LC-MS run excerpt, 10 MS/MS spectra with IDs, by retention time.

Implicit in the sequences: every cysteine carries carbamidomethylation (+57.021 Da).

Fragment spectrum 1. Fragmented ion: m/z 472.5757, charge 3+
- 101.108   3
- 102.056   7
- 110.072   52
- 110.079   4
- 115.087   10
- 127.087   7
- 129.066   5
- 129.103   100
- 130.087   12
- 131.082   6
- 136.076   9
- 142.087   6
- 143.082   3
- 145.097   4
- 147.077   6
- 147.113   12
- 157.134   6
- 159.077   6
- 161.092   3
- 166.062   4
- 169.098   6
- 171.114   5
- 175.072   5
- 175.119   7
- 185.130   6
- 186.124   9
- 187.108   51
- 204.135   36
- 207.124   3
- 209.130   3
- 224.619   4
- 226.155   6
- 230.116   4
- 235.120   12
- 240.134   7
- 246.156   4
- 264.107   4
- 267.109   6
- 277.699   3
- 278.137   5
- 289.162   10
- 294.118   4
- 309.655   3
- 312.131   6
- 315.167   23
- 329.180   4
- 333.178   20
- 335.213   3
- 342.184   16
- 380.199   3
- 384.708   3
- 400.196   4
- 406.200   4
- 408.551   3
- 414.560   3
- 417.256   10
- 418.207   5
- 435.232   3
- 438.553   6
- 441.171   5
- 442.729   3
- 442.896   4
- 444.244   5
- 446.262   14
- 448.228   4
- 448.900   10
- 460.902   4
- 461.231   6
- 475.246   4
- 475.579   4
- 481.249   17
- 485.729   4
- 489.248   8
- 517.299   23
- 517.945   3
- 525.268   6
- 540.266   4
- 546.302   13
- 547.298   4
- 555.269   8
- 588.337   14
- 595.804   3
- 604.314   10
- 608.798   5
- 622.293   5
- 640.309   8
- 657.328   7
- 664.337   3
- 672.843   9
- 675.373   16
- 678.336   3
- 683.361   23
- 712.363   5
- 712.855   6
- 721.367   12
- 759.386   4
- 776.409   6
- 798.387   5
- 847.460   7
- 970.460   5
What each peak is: 147.113 (y1 +K), 204.135 (y2 +G), 333.178 (y3 +E), 446.262 (y4 +I), 517.299 (y5 +A), 588.337 (y6 +A), 675.373 (y7 +S), 776.409 (y8 +T), 847.460 (y9 +A), 175.072 (b2 +SS), 312.131 (b3 +H), 441.171 (b4 +E), 640.309 (b6 +KA), 970.460 (b10), 485.729 (b10++), 129.103 (y1-H2O), 130.087 (y1-NH3), 186.124 (y2-H2O), 187.108 (y2-NH3), 315.167 (y3-H2O), 329.180 (y7-H2O++), 759.386 (y8-NH3), 380.199 (y8-NH3++), 294.118 (b3-H2O), 622.293 (b6-H2O), 147.077 (a2), 230.116 (int. SAA), 101.108 (imm(K)), 102.056 (imm(E)), 110.072 (imm(H))
Sequence: SSHEKATSAAIEGK
Confidence in the match: firm
Elemental formula: C58H98N18O23
Share of listed intensity explained: 52%
Residues the ladder does not order: none

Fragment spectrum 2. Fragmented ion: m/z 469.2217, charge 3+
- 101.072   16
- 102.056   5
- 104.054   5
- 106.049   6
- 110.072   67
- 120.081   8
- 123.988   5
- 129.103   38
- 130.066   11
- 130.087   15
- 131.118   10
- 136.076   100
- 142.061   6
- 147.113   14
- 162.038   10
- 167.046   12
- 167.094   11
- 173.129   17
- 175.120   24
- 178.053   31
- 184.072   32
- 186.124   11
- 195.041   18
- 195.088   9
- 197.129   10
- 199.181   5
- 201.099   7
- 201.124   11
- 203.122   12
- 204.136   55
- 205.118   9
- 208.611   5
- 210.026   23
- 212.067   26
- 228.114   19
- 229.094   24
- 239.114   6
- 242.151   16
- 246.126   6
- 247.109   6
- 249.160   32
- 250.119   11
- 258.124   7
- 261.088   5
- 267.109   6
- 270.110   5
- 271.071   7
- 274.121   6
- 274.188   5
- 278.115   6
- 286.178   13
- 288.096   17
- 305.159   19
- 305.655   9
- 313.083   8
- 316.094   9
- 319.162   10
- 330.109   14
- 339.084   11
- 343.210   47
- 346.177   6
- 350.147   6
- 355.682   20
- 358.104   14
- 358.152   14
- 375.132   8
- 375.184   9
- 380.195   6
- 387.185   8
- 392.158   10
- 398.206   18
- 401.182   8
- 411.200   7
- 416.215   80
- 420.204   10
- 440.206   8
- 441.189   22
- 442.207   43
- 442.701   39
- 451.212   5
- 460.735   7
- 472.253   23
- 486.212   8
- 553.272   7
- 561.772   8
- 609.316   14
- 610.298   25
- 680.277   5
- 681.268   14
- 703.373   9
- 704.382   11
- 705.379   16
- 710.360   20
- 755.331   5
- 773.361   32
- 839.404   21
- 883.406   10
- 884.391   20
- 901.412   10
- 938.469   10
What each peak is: 147.113 (y1 +K), 204.136 (y2 +G), 319.162 (y3 +D), 416.215 (y4 +P), 208.611 (y4++), 553.272 (y5 +H), 610.298 (y6 +G), 305.655 (y6++), 773.361 (y7 +Y), 387.185 (y7++), 901.412 (y8 +Q), 451.212 (y8++), 229.094 (b2 +NN), 392.158 (b3 +Y), 129.103 (y1-H2O), 130.087 (y1-NH3), 186.124 (y2-H2O), 398.206 (y4-H2O), 883.406 (y8-H2O), 884.391 (y8-NH3), 442.207 (y8-H2O++), 442.701 (y8-NH3++), 212.067 (b2-NH3), 375.132 (b3-NH3), 201.099 (a2), 167.094 (int. GH-CO), 195.088 (int. GH), 242.151 (int. IQ), 250.119 (int. NY-CO), 270.110 (int. PDG), 278.115 (int. NY), 350.147 (int. HPD), 358.152 (int. YGH), 486.212 (int. QYGH), 101.072 (imm(Q)), 110.072 (imm(H)), 136.076 (imm(Y))
Sequence: NNYIQYGHPDGK
Confidence in the match: firm
Elemental formula: C62H88N18O20
Share of listed intensity explained: 50%
Residues the ladder does not order: none

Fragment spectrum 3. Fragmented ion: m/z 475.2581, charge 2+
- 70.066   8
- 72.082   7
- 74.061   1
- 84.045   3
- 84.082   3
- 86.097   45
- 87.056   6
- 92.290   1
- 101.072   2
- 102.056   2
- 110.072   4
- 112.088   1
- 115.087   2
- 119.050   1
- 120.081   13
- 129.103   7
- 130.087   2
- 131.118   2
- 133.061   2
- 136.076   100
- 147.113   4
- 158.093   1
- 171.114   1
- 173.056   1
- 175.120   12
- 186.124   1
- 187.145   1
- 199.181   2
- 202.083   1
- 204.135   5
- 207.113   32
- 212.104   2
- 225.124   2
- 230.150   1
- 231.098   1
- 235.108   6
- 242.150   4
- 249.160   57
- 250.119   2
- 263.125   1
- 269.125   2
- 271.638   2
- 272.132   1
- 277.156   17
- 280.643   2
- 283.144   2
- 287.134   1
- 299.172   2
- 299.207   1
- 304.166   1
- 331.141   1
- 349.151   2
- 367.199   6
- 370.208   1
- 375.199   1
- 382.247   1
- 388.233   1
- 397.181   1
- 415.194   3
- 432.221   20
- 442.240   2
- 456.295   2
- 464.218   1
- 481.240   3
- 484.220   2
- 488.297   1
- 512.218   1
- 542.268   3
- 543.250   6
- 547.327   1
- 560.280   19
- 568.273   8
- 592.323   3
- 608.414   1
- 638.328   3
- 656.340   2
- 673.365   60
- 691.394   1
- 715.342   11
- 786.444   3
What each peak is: 175.120 (y1 +R), 304.166 (y2 +E), 375.199 (y3 +A), 432.221 (y4 +G), 560.280 (y5 +Q), 280.643 (y5++), 673.365 (y6 +L), 786.444 (y7 +I), 277.156 (b2 +YI), 158.093 (y1-NH3), 287.134 (y2-NH3), 415.194 (y4-NH3), 542.268 (y5-H2O), 543.250 (y5-NH3), 271.638 (y5-H2O++), 272.132 (y5-NH3++), 656.340 (y6-NH3), 249.160 (a2), 242.150 (int. LQ), 299.172 (int. LQG), 370.208 (int. LQGA), 84.045 (imm(E-H2O)), 86.097 (imm(L/I)), 101.072 (imm(Q)), 102.056 (imm(E)), 112.088 (imm(R-NH3)), 136.076 (imm(Y))
Sequence: YILQGAER
Confidence in the match: firm
Elemental formula: C42H68N12O13
Share of listed intensity explained: 67%
Residues the ladder does not order: none

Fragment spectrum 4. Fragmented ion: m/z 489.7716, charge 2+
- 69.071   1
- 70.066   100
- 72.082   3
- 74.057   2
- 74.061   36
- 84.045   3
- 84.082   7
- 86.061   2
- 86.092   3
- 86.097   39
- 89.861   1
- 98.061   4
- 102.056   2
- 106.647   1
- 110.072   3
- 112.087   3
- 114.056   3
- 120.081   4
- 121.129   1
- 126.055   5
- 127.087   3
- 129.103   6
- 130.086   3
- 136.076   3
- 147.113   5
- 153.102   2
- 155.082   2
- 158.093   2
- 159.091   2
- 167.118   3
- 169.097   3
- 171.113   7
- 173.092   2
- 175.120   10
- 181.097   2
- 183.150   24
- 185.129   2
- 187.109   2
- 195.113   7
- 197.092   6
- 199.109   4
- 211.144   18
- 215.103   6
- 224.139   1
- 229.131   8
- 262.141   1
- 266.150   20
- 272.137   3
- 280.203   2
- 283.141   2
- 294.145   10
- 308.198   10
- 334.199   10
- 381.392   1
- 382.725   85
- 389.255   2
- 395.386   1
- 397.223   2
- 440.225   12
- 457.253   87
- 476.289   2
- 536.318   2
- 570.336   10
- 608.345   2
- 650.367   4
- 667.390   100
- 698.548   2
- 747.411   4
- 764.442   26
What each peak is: 175.120 (y1 +R), 457.253 (y4 +PAN), 229.131 (y4++), 570.336 (y5 +I), 667.390 (y6 +P), 334.199 (y6++), 764.442 (y7 +P), 382.725 (y7++), 114.056 (b1 +[Acetyl]-A), 215.103 (b2 +T), 158.093 (y1-NH3), 272.137 (y2-NH3), 440.225 (y4-NH3), 650.367 (y6-NH3), 747.411 (y7-NH3), 197.092 (b2-H2O), 294.145 (b3-H2O), 86.061 (a1), 187.109 (a2), 167.118 (int. PP-CO), 169.097 (int. PA), 171.113 (int. TP-CO), 181.097 (int. TP-H2O), 183.150 (int. PI-CO), 195.113 (int. PP), 199.109 (int. TP), 211.144 (int. PI), 283.141 (int. PAN), 308.198 (int. PPI), 476.289 (int. PPIPA), 70.066 (imm(P)), 74.061 (imm(T)), 86.097 (imm(L/I)), 112.087 (imm(R-NH3))
Sequence: [Acetyl]-ATPPIPANR
Confidence in the match: firm
Elemental formula: C43H71N13O13
Share of listed intensity explained: 86%
Residues the ladder does not order: P6-N8

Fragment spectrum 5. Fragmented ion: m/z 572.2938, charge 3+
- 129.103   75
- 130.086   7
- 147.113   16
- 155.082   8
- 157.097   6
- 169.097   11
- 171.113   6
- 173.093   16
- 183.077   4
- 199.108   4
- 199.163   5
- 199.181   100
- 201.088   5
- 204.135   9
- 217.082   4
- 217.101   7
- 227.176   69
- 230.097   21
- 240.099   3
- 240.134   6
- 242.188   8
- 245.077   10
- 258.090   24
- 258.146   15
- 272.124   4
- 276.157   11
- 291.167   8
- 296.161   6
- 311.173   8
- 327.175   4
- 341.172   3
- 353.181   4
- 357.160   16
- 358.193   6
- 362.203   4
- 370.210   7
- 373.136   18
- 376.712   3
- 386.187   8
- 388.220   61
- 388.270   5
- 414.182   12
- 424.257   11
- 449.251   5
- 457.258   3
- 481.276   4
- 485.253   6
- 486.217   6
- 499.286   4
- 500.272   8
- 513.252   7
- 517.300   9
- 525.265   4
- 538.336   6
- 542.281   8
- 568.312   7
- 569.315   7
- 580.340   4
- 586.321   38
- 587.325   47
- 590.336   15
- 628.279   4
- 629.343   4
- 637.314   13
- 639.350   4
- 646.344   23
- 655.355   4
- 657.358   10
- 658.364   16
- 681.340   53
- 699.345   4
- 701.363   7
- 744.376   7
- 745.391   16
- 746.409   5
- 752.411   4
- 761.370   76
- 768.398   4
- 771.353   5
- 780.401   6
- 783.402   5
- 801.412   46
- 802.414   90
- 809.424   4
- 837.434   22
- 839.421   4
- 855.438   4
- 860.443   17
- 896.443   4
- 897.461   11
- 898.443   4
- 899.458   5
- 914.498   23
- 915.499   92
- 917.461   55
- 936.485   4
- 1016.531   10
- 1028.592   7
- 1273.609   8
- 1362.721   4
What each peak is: 147.113 (y1 +K), 276.157 (y2 +E), 517.300 (y4 +QL), 646.344 (y5 +E), 761.370 (y6 +D), 860.443 (y7 +V), 917.461 (y8 +G), 1016.531 (y9 +V), 1273.609 (y11 +PC), 637.314 (y11++), 701.363 (y12++ +K), 201.088 (b2 +EA), 699.345 (b6), 855.438 (b8 +VG), 129.103 (y1-H2O), 130.086 (y1-NH3), 258.146 (y2-H2O), 499.286 (y4-H2O), 500.272 (y4-NH3), 899.458 (y8-H2O), 183.077 (b2-H2O), 296.161 (b3-H2O), 424.257 (b4-H2O), 681.340 (b6-H2O), 341.172 (b6-H2O++), 780.401 (b7-H2O), 837.434 (b8-H2O), 173.093 (a2), 272.124 (int. GVD), 357.160 (int. PCV), 373.136 (int. DEQ), 386.187 (int. KPC), 414.182 (int. PCVG), 485.253 (int. KPCV), 513.252 (int. PCVGV), 628.279 (int. PCVGVD)
Sequence: EALKPCVGVDEQLEK
Confidence in the match: firm
Elemental formula: C73H123N19O26S
Share of listed intensity explained: 38%
Residues the ladder does not order: E1-A2, P5-C6, Q12-L13
Probably co-isolated: ILIGSAPTPSGK [z=2] - 204.135 (y2), 227.176 (b2), 291.167 (y3), 388.220 (y4), 586.321 (y6), 657.358 (y7), 801.412 (y9), 914.498 (y10)

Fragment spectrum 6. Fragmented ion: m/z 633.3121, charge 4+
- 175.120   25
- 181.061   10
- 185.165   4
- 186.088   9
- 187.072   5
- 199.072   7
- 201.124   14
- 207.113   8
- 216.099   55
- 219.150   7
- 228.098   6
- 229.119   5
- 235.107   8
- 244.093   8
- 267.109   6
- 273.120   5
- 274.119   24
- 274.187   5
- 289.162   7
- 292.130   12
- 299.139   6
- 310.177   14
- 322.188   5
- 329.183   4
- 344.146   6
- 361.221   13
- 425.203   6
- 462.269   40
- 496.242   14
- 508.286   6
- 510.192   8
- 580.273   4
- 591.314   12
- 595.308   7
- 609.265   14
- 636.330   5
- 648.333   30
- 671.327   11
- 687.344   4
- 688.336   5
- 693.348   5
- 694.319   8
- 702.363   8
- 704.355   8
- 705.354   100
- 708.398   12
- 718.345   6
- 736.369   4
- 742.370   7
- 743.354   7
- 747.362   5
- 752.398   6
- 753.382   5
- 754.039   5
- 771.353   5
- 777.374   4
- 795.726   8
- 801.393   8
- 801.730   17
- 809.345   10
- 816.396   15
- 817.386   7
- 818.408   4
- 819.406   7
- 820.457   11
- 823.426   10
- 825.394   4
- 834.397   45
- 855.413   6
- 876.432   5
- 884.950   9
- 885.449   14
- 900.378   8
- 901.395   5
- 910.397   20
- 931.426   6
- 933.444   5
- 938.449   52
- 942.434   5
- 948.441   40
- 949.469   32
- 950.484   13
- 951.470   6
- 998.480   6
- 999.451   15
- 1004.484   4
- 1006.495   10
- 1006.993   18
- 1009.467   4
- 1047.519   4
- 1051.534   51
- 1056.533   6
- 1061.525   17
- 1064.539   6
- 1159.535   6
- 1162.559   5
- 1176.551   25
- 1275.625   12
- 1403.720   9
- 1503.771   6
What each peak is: 175.120 (y1 +R), 274.187 (y2 +V), 361.221 (y3 +S), 462.269 (y4 +T), 591.314 (y5 +E), 648.333 (y6 +G), 705.354 (y7 +G), 834.397 (y8 +E), 948.441 (y9 +N), 1061.525 (y10 +L), 1176.551 (y11 +D), 1275.625 (y12 +V), 1403.720 (y13 +K), 702.363 (y13++), 884.950 (y16++ +HEV), 949.469 (y17++ +E), 1006.495 (y18++ +N), 671.327 (y18+++), 704.355 (y19+++ +V), 753.382 (y20+++ +F), 801.393 (y22+++ +GS), 186.088 (b3 +GAG), 273.120 (b4 +S), 687.344 (y7-H2O), 688.336 (y7-NH3), 816.396 (y8-H2O), 1159.535 (y11-NH3), 580.273 (y11-NH3++), 693.348 (y13-H2O++), 876.432 (y16-NH3++), 1047.519 (y19-NH3++), 933.444 (b18-NH3++), 187.072 (int. EG), 201.124 (int. EV-CO), 207.113 (int. SF-CO), 216.099 (int. AGS), 229.119 (int. EV), 235.107 (int. SF), 244.093 (int. NE), 267.109 (int. EH), 274.119 (int. GSF-H2O), 292.130 (int. GSF), 801.730 (y22+++ M+1), 885.449 (y16++ M+1), 1006.993 (y18++ M+1)
Sequence: GAGSFVNEHEVKVDLNEGGETSVR
Confidence in the match: firm
Elemental formula: C106H168N32O40
Share of listed intensity explained: 59%
Residues the ladder does not order: G1-A2, H9-V11

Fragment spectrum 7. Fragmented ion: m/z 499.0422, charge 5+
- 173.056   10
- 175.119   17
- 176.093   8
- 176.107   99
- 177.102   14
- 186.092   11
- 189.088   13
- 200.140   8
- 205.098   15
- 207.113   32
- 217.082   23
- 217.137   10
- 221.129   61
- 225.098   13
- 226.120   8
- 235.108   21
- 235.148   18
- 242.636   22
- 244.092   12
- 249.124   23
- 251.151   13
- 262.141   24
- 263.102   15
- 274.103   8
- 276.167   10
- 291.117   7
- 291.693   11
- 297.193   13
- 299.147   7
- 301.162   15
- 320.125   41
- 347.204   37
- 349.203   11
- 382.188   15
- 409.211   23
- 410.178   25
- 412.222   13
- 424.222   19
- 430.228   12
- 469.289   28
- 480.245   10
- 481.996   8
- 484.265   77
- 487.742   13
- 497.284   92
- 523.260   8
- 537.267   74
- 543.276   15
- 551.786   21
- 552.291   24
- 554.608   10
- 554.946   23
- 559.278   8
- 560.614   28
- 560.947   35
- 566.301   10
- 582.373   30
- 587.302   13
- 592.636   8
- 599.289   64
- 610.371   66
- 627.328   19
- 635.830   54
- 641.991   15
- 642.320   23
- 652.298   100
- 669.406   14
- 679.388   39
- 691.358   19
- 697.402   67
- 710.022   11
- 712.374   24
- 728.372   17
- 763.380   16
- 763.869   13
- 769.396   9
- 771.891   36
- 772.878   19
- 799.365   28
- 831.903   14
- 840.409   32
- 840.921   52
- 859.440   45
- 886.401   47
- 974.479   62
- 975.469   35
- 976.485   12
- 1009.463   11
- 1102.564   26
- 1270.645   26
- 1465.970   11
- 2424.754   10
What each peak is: 175.119 (y1 +R), 276.167 (y2 +T), 347.204 (y3 +A), 484.265 (y4 +H), 242.636 (y4++), 599.289 (y5 +D), 712.374 (y6 +I), 859.440 (y7 +F), 430.228 (y7++), 974.479 (y8 +D), 487.742 (y8++), 1102.564 (y9 +K), 551.786 (y9++), 587.302 (y10++ +A), 1270.645 (y11 +P), 635.830 (y11++), 424.222 (y11+++), 728.372 (y13++ +GQ), 771.891 (y14++ +S), 840.409 (y15++ +H), 560.614 (y15+++), 641.991 (y17+++ +MI), 710.022 (y19+++ +GF), 249.124 (b2 +FT), 543.276 (y9-NH3++), 627.328 (y11-NH3++), 691.358 (y12-NH3++), 763.380 (y14-NH3++), 831.903 (y15-NH3++), 221.129 (a2), 274.103 (int. TDG), 297.193 (int. PAK), 320.125 (int. DGF), 382.188 (int. MIH), 410.178 (int. HSGQ), 412.222 (int. PAKD), 552.291 (y9++ M+1), 560.947 (y15+++ M+1), 642.320 (y17+++ M+1)
Sequence: FTDGFMIHSGQPAKDFIDHATR
Confidence in the match: firm
Elemental formula: C111H163N31O33S
Share of listed intensity explained: 45%
Residues the ladder does not order: F1-T2, G4-F5, M6-I7, G10-Q11

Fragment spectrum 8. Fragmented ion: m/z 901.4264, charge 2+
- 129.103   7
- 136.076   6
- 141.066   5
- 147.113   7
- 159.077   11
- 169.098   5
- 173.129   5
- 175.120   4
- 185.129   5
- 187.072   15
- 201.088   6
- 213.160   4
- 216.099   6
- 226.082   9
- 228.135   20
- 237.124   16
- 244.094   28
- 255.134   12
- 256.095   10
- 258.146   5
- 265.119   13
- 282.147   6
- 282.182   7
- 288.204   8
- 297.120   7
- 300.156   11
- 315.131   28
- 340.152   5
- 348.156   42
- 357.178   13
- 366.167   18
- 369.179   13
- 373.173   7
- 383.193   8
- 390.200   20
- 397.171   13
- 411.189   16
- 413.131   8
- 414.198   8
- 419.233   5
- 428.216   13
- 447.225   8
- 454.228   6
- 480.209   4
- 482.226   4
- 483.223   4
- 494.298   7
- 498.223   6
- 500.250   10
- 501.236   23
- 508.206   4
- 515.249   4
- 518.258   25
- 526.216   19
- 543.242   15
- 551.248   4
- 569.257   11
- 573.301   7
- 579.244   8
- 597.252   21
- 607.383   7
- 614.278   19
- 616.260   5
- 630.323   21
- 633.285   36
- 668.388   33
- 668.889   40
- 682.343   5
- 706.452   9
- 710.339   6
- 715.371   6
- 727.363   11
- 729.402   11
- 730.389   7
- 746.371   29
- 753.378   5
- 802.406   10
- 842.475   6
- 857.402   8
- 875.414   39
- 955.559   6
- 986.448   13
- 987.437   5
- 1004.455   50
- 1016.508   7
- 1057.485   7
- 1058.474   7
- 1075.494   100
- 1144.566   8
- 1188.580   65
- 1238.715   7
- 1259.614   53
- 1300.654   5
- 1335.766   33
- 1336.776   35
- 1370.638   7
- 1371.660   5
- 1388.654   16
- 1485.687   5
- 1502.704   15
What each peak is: 147.113 (y1 +K), 390.200 (y3 +NE), 518.258 (y4 +Q), 633.285 (y5 +D), 746.371 (y6 +L), 875.414 (y7 +E), 1004.455 (y8 +E), 1075.494 (y9 +A), 1188.580 (y10 +L), 1259.614 (y11 +A), 1388.654 (y12 +E), 1502.704 (y13 +N), 187.072 (b2 +DA), 300.156 (b3 +L), 414.198 (b4 +N), 543.242 (b5 +E), 614.278 (b6 +A), 727.363 (b7 +L), 129.103 (y1-H2O), 258.146 (y2-H2O), 373.173 (y3-NH3), 500.250 (y4-H2O), 501.236 (y4-NH3), 616.260 (y5-NH3), 857.402 (y7-H2O), 986.448 (y8-H2O), 987.437 (y8-NH3), 1057.485 (y9-H2O), 1058.474 (y9-NH3), 1370.638 (y12-H2O), 1485.687 (y13-NH3), 282.147 (b3-H2O), 397.171 (b4-NH3), 526.216 (b5-NH3), 597.252 (b6-NH3), 710.339 (b7-NH3), 159.077 (a2), 515.249 (a5), 185.129 (int. AL), 201.088 (int. EA), 216.099 (int. NE-CO), 226.082 (int. NE-H2O), 228.135 (int. LN), 244.094 (int. NE), 297.120 (int. NEA-H2O), 315.131 (int. NEA), 357.178 (int. LNE), 428.216 (int. ALNE)
Sequence: DALNEALAEELDQNEK
Confidence in the match: firm
Elemental formula: C74H120N20O32
Share of listed intensity explained: 61%
Residues the ladder does not order: D1-A2, N14-E15
Probably co-isolated: TYTVPPSVLLVGPANSGK [z=2] - 265.119 (b2), 366.167 (b3), 573.301 (y6), 630.323 (y7), 842.475 (y9), 955.559 (y10), 1238.715 (y13), 1335.766 (y14)

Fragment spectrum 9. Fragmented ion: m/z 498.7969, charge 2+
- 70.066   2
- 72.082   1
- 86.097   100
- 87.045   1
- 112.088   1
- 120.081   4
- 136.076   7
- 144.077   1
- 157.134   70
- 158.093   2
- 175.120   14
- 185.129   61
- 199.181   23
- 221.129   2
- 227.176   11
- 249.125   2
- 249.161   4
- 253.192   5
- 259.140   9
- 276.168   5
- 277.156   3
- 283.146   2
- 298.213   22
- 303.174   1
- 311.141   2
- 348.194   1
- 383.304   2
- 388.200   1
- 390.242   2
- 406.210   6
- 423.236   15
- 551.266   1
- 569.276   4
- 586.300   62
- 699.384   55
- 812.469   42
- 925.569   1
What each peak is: 175.120 (y1 +R), 276.168 (y2 +T), 423.236 (y3 +F), 586.300 (y4 +Y), 699.384 (y5 +L), 812.469 (y6 +L), 185.129 (b2 +AL), 298.213 (b3 +L), 158.093 (y1-NH3), 259.140 (y2-NH3), 406.210 (y3-NH3), 569.276 (y4-NH3), 157.134 (a2), 199.181 (int. LL-CO), 221.129 (int. FT-CO), 227.176 (int. LL), 249.125 (int. FT), 249.161 (int. LY-CO), 277.156 (int. LY), 283.146 (int. YF-CO), 311.141 (int. YF), 390.242 (int. LLY), 86.097 (imm(L/I)), 112.088 (imm(R-NH3)), 120.081 (imm(F)), 136.076 (imm(Y))
Sequence: ALLLYFTR
Confidence in the match: firm
Elemental formula: C49H77N11O11
Share of listed intensity explained: 97%
Residues the ladder does not order: A1-L2

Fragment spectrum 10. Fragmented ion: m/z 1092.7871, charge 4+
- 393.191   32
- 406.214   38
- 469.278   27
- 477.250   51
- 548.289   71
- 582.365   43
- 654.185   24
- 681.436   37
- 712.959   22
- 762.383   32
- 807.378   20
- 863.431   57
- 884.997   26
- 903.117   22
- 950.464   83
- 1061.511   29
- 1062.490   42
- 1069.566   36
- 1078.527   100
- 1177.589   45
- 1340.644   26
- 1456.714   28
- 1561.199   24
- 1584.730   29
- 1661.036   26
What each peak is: 406.214 (y3 +MQK), 477.250 (y4 +A), 548.289 (y5 +A), 762.383 (y7 +DV), 863.431 (y8 +T), 950.464 (y9 +S), 1078.527 (y10 +Q), 1177.589 (y11 +V), 1340.644 (y12 +Y), 1584.730 (y14 +ED), 469.278 (b4), 582.365 (b5 +L), 681.436 (b6 +V), 1069.566 (b19++), 1456.714 (prec+++)
Sequence: LQINLVVEDEKISVADLEEEIQEFEDYVQSTDVAAMQK
Confidence in the match: good
Elemental formula: C190H303N45O70S
Share of listed intensity explained: 72%
Residues the ladder does not order: L1-N4, V7-E19, E20-F24, E25-D26, D32-V33, M36-K38

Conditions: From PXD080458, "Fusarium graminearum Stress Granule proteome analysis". The biological source of the sample is Fusarium graminearum. Recorded for this sample: extract: stress granule-enriched fraction. Proteins were cut into peptides with trypsin. For these measurements the instrument was Q Exactive.